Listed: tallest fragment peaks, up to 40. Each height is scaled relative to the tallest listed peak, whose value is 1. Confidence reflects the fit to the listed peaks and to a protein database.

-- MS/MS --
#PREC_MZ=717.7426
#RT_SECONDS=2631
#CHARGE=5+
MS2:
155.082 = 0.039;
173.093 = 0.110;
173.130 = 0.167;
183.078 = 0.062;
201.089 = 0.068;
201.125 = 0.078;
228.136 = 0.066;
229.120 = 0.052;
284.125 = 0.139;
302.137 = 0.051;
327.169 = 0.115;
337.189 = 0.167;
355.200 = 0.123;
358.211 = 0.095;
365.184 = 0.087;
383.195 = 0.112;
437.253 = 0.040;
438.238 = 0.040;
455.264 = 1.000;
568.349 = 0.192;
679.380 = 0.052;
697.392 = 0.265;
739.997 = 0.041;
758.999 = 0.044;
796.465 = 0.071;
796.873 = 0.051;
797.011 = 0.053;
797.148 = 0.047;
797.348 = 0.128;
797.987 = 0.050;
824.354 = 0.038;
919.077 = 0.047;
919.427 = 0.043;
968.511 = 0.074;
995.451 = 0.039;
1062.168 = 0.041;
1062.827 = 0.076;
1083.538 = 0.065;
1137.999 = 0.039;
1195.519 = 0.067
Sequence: EATVNGEENGAHEINNHSKPMEIDGDVEIPPNK
Certainty: 90%
Also possible: n/a
PTMs: none | Calculated monoisotopic mass: 3583.6485 Da | Mass error: +7.8 ppm | Matched intensity: 69%
Fragment ions:
m/z 173.093: a2
m/z 173.130: int(TV-CO)
m/z 183.078: b2-H2O
m/z 201.089: b2
m/z 201.125: int(TV)
m/z 228.136: y4++
m/z 229.120: int(ID)
m/z 284.125: b3-H2O
m/z 302.137: b3
m/z 358.211: y3
m/z 383.195: b4-H2O
m/z 437.253: y4-H2O
m/z 438.238: y4-NH3
m/z 455.264: y4
m/z 568.349: y5
m/z 679.380: y6-H2O
m/z 697.392: y6
m/z 796.465: y7
m/z 968.511: y9
m/z 1062.168: y29+++
m/z 1083.538: y10

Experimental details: Origin (species): Homo sapiens. Digestion enzyme: trypsin. Acquired with HCD fragmentation.